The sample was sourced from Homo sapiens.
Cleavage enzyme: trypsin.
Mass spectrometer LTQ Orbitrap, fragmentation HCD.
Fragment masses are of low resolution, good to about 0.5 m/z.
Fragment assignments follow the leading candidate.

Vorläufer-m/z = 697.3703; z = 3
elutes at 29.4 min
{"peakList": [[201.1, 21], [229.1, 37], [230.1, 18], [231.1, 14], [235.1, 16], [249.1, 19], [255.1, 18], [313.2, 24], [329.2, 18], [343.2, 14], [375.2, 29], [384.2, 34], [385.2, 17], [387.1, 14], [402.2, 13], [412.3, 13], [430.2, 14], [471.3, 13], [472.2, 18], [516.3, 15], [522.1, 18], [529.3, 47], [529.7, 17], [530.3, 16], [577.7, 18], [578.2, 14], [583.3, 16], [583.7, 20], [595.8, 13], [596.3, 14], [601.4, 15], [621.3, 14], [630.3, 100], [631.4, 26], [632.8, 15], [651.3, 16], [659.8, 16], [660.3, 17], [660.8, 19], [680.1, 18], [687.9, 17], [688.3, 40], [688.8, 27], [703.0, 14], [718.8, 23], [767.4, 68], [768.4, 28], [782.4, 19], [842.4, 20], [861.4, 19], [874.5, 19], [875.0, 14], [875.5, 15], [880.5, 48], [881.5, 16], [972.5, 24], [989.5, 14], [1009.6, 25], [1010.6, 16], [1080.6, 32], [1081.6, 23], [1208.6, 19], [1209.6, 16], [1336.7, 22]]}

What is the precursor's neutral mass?
M = (m/z − 1.00728) × 3 = 2089.089 Da.

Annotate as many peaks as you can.
385.2 -> y3, 472.2 -> y4, 529.3 -> y5, 630.3 -> y6, 767.4 -> y7, 384.2 -> y7^2, 880.5 -> y8, 1009.6 -> y9, 1080.6 -> y10, 1208.6 -> y11, 1336.7 -> y12, 718.8 -> y13^2, 782.4 -> y14^2, 874.5 -> y16^2, 229.1 -> b2, 343.2 -> b3, 255.1 -> y2-17, 201.1 -> a2, 631.4 -> y6 iso1, 768.4 -> y7 iso1, 881.5 -> y8 iso1, 1209.6 -> y11 iso1

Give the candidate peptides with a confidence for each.
LDNPSKVQQAELHTGSLPR (near certain)

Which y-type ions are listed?
y3, y4, y5, y6, y7, y8, y9, y10, y11, y12, y13, y14 and y16.

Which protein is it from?
Acetyl-CoA carboxylase 1 (ACACA, Q13085), residues 820 to 838.

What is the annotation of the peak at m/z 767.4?
The signal at m/z 767.4 corresponds to y7, namely the last 7 residues (HTGSLPR), charge 1+.